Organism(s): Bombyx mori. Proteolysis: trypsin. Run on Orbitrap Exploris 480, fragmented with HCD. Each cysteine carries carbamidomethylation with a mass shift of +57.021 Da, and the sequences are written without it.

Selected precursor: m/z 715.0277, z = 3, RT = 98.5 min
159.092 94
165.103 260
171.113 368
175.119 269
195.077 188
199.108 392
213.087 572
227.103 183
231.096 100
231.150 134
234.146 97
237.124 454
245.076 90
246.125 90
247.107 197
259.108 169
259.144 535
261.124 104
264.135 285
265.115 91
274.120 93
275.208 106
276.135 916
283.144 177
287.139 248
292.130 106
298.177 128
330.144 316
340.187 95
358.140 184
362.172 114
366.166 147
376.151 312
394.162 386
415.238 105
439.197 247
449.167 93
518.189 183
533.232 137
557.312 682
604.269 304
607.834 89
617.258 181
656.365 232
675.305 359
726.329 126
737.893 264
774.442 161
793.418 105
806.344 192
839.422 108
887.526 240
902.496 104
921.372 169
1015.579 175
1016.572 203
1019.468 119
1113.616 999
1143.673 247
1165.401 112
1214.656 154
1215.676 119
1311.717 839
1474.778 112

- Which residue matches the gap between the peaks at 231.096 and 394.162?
  Difference 163.066, in line with tyrosine (Y) (residue mass 163.063).

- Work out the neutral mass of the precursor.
  M = (m/z − 1.00728) × 3 = 2142.061 Da.

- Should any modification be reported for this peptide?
  Yes, it carries acetylation on the N-terminus.

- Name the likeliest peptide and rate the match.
  - [Acetyl]-STYFQYPTPELQEELKK	99%

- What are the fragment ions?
  213.087: b2-H2O
231.096: b2
275.208: y2
340.187: internal-PEL
362.172: internal-YPT
366.166: a3
376.151: b3-H2O
394.162: b3
439.197: internal-YFQ
557.312: y9^2
607.834: y10^2
656.365: y11^2
726.329: internal-PELQEE
737.893: y12^2
774.442: y6
793.418: y13-NH3^2
887.526: y7
1016.572: y8
1113.616: y9
1214.656: y10
1311.717: y11
1474.778: y12